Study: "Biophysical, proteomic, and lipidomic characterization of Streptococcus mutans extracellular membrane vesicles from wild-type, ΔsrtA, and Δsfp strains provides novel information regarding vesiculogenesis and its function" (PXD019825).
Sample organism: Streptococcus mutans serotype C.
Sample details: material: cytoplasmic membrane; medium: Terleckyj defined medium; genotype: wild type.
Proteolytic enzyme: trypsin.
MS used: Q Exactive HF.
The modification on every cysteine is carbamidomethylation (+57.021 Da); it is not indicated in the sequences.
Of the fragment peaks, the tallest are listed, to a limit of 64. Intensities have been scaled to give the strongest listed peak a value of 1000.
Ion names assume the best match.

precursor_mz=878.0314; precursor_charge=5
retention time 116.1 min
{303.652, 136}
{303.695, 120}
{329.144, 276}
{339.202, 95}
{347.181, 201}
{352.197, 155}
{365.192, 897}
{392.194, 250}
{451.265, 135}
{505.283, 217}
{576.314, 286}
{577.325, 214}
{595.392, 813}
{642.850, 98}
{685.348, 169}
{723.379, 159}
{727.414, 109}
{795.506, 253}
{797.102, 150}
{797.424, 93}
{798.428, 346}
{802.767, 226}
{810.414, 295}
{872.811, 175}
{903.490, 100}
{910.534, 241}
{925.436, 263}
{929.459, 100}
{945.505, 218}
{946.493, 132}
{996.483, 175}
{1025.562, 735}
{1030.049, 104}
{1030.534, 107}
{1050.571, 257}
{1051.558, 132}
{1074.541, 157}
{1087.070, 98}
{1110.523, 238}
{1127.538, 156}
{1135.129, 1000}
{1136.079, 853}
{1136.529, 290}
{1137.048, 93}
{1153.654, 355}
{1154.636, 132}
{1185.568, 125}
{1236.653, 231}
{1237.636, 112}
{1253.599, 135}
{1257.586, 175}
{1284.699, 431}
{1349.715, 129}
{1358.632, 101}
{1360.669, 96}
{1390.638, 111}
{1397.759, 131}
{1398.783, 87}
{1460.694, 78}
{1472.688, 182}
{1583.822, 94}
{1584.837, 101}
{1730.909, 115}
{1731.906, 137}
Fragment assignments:
392.194	y3+
505.283	y4+
576.314	y5+
723.379	y6+
810.414	y7+
925.436	y8+
996.483	y9+
1110.523	y10+
1257.586	y11+
1358.632	y12+
1472.688	y13+
1253.599	y22++
1360.669	y24++
329.144	b3+
685.348	b6+
798.428	b7+
945.505	b8+
1074.541	b9+
1390.638	b12+
929.459	b24+++
352.197	int(TIH)
451.265	int(TIHV)
Suggested sequence: VNDLKDIFENSDYITIHVPLNDETKNTFNADSFALMNK, probability 99%
Modified residues: none; Share of listed intensity explained: 29%; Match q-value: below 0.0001; Precursor neutral mass: 4385.121 Da
Probably co-isolated: INHPIQSIFWIMKDDSLPPLIR, 3+, precursor 878.48. Ions: b3+ 365.192, y5+ 595.392, y7+ 795.506, y8+ 910.534, y9+ 1025.562, b9+ 1050.571, y10+ 1153.654, b10+ 1236.653, y11+ 1284.699